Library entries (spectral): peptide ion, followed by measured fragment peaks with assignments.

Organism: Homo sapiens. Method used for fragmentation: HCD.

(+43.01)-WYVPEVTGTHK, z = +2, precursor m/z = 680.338
MZ=110.07; relInt=127; assignment=imm. H
MZ=120.08; relInt=39
MZ=129.10; relInt=84; assignment=y1-H2O
MZ=130.07; relInt=47
MZ=130.09; relInt=21; assignment=y1-NH3
MZ=136.08; relInt=208; assignment=imm. Y
MZ=147.11; relInt=56; assignment=y1
MZ=156.08; relInt=26
MZ=159.09; relInt=237; assignment=imm. W
MZ=170.06; relInt=24
MZ=175.12; relInt=33
MZ=185.07; relInt=29
MZ=187.09; relInt=999
MZ=199.11; relInt=50; assignment=int PE-CO
MZ=202.10; relInt=180; assignment=a1
MZ=227.10; relInt=120; assignment=int PE
MZ=230.09; relInt=945; assignment=b1
MZ=235.14; relInt=39
MZ=239.11; relInt=43; assignment=int TH
MZ=242.15; relInt=15
MZ=260.11; relInt=24
MZ=266.16; relInt=97; assignment=y2-H2O
MZ=273.14; relInt=32
MZ=276.10; relInt=50
MZ=284.17; relInt=185; assignment=y2
MZ=296.14; relInt=18; assignment=int GTH
MZ=303.20; relInt=20
MZ=305.13; relInt=35
MZ=314.15; relInt=16
MZ=322.16; relInt=155
MZ=326.17; relInt=111; assignment=int VPE
MZ=348.13; relInt=66
MZ=350.15; relInt=98
MZ=365.16; relInt=34; assignment=a2
MZ=379.17; relInt=17
MZ=385.22; relInt=54; assignment=y3
MZ=393.16; relInt=276; assignment=b2
MZ=397.18; relInt=31; assignment=int TGTH
MZ=415.20; relInt=22
MZ=424.23; relInt=29; assignment=y4-H2O
MZ=427.22; relInt=20; assignment=int PEVT
MZ=436.20; relInt=40
MZ=442.24; relInt=80; assignment=y4
MZ=484.24; relInt=16; assignment=int PEVTG
MZ=496.25; relInt=16
MZ=525.28; relInt=36; assignment=y5-H2O
MZ=543.29; relInt=136; assignment=y5
MZ=567.28; relInt=42
MZ=585.29; relInt=37; assignment=int PEVTGT
MZ=624.35; relInt=22; assignment=y6-H2O
MZ=636.32; relInt=20
MZ=642.36; relInt=103; assignment=y6
MZ=694.35; relInt=50
MZ=704.34; relInt=40
MZ=722.35; relInt=81
MZ=740.36; relInt=76
MZ=753.39; relInt=15; assignment=y7-H2O
MZ=771.40; relInt=49; assignment=y7
MZ=806.41; relInt=14
MZ=832.43; relInt=43
MZ=850.44; relInt=80; assignment=y8-H2O
MZ=868.46; relInt=543; assignment=y8
MZ=967.52; relInt=56; assignment=y9
MZ=1130.59; relInt=22; assignment=y10
Confidence in the match: 0.99

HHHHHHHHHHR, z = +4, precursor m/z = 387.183
MZ=110.07; relInt=999; assignment=imm. H
MZ=130.10; relInt=28
MZ=138.07; relInt=17; assignment=b2++
MZ=175.12; relInt=171; assignment=y1
MZ=202.11; relInt=28
MZ=211.18; relInt=11
MZ=211.19; relInt=41
MZ=211.20; relInt=62
MZ=211.20; relInt=11
MZ=211.78; relInt=25
MZ=211.79; relInt=42
MZ=211.79; relInt=37
MZ=211.80; relInt=20
MZ=211.81; relInt=14
MZ=211.81; relInt=13
MZ=214.64; relInt=20
MZ=225.12; relInt=107; assignment=y3++
MZ=247.13; relInt=74; assignment=a2
MZ=257.11; relInt=17; assignment=b2-H2O
MZ=258.10; relInt=98
MZ=261.13; relInt=37
MZ=270.16; relInt=22
MZ=272.17; relInt=23
MZ=275.12; relInt=298; assignment=b2
MZ=279.16; relInt=63
MZ=293.65; relInt=88; assignment=y4++
MZ=303.12; relInt=16
MZ=312.18; relInt=87; assignment=y2
MZ=329.66; relInt=36
MZ=333.16; relInt=29; assignment=y7+++
MZ=334.68; relInt=16
MZ=362.18; relInt=52; assignment=y5++
MZ=369.22; relInt=41
MZ=378.85; relInt=34; assignment=y8+++
MZ=394.17; relInt=214; assignment=b3-H2O
MZ=398.19; relInt=43
MZ=402.85; relInt=26
MZ=412.18; relInt=89; assignment=b3
MZ=424.53; relInt=50; assignment=y9+++
MZ=430.71; relInt=51; assignment=y6++
MZ=440.18; relInt=34
MZ=449.24; relInt=114; assignment=y3
MZ=466.72; relInt=49
MZ=470.22; relInt=57; assignment=y10+++
MZ=480.71; relInt=35; assignment=b7++
MZ=499.24; relInt=74; assignment=y7++
MZ=521.25; relInt=20; assignment=a4
MZ=535.24; relInt=28
MZ=540.29; relInt=20
MZ=549.24; relInt=94; assignment=b4
MZ=567.77; relInt=32; assignment=y8++
MZ=586.30; relInt=70; assignment=y4
MZ=603.77; relInt=17
MZ=617.77; relInt=21; assignment=b9++
MZ=658.31; relInt=25; assignment=a5
MZ=686.30; relInt=33; assignment=b5
MZ=723.35; relInt=39; assignment=y5
MZ=823.36; relInt=38; assignment=b6
MZ=860.41; relInt=15; assignment=y6
MZ=960.42; relInt=21; assignment=b7
Confidence in the match: 0.99